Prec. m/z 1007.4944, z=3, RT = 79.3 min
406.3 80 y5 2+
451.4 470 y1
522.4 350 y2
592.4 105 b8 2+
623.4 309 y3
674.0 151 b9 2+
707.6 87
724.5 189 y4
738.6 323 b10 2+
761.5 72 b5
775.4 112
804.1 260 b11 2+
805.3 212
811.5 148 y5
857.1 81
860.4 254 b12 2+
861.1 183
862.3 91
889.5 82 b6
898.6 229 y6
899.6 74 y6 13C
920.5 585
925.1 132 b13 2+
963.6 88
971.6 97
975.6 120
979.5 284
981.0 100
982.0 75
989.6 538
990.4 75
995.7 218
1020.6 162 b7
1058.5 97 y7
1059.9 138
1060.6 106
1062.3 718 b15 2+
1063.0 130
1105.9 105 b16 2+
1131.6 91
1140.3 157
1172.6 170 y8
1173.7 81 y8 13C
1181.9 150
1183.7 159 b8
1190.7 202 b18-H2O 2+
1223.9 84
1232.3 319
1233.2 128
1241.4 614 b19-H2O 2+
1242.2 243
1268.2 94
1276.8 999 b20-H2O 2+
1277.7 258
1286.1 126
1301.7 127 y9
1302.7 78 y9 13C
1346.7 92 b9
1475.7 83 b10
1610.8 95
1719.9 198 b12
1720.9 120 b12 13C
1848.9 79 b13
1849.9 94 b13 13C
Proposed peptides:
1) [TMTpro]-AATNVQMYYEMIENC[Carbamidomethyl]SSTTAK[TMTpro]	0.99
Calculated monoisotopic mass: 3019.4586 Da | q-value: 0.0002 | Protein: Prosaposin receptor GPR37 (GPR37, O15354) | Location: 362-382 | Observed mass: 3019.461 Da

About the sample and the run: The sample was sourced from Homo sapiens. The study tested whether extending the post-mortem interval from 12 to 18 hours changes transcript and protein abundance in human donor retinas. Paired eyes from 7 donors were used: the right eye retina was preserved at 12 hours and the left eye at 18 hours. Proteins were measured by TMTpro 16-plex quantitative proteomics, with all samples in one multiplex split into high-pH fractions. Recorded for this sample: material: retina (macular punch inferior to fovea); mixed in multiplex: post-mortem interval 12 h and 18 h, 7 donors; fraction: high pH fraction 29% acetonitrile. Digest: trypsin. These are CID spectra acquired on Orbitrap Eclipse. Expect fragment mass errors of up to 0.5 m/z.